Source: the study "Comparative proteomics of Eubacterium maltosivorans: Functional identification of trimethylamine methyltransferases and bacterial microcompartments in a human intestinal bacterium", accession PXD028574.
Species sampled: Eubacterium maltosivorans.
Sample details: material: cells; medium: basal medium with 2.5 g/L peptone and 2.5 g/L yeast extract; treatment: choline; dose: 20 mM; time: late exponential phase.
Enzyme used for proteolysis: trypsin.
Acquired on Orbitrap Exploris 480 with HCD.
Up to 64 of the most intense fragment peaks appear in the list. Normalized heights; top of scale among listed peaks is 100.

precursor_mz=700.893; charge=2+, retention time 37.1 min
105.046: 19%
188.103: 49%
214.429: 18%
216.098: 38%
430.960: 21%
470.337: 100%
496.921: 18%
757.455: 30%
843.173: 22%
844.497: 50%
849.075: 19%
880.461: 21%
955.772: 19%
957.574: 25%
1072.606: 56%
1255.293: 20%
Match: NTLDLSC[+71.0371]IPLLK
How sure: more likely than not, 75%
Matched peaks: 470.337: y(4) | 757.455: y(6) | 844.497: y(7) | 957.574: y(8) | 1072.606: y(9) | 216.098: b(2) | 188.103: a(2)